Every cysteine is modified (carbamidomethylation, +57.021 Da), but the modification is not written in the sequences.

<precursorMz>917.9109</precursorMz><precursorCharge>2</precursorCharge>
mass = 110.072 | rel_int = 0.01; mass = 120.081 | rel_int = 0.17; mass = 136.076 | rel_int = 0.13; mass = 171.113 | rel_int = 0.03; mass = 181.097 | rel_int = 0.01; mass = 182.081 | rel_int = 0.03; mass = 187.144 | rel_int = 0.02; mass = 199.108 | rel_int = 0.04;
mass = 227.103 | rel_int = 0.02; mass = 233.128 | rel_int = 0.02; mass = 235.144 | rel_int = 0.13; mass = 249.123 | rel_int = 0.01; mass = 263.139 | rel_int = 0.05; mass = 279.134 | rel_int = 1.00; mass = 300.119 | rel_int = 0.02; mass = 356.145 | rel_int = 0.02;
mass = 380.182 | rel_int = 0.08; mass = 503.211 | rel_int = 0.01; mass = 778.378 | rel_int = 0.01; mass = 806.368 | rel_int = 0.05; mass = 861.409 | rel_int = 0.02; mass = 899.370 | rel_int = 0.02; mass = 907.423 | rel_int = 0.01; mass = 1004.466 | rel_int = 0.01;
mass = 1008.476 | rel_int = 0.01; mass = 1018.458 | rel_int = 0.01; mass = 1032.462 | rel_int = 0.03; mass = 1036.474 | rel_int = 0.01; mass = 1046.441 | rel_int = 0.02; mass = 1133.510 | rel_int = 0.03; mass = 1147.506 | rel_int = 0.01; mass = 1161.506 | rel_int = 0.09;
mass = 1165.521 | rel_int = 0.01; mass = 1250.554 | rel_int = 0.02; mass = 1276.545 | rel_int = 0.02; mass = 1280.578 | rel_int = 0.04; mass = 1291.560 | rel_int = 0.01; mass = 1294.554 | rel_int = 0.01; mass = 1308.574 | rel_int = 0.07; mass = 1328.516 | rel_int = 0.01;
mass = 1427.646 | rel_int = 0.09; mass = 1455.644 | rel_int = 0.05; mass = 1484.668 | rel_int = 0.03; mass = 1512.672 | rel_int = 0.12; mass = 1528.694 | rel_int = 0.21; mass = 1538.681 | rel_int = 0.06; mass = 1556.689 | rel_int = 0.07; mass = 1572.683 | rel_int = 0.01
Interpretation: YVEEERPEEFFTPY
Estimated confidence: firm
PTMs: none | Error: -1.4 ppm | Bonds covered: 8 of 13 | Protein: Dymeclin (LOC118279635, A0A9R0E553) | Location: 683-696 | Precursor neutral mass: 1833.807 Da | Specificity: one end was not made by the enzyme
Ion assignments:
279.134 → y2
1528.694 → a12
120.081 → imm F
136.076 → imm Y
235.144 → a2
1427.646 → a11
1161.506 → b9
380.182 → y3
1556.689 → b12
1308.574 → b10
1538.681 → b12-H2O
806.368 → b6
263.139 → b2
1455.644 → b11
1280.578 → a10
199.108 → int. TP
1032.462 → b8
182.081 → y1
171.113 → int. TP-CO
1133.510 → a9
356.145 → int. PEE
227.103 → int. PE
503.211 → b4-H2O
249.123 → int. FT
1572.683 → y12
778.378 → a6
1004.466 → a8
181.097 → int. TP-H2O

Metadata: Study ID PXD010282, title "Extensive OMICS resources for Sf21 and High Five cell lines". Species listed for the study: Spodoptera frugiperda and Trichoplusia ni. Experimental condition: strain: Sf21; material: cells; extract: tryptic peptides, high pH reversed-phase prefractionated; method: MaxQuant Andromeda peak list, HCD FTMS. Proteins were subjected to digestion with trypsin. Note that fragments of known charge are reported as if singly charged.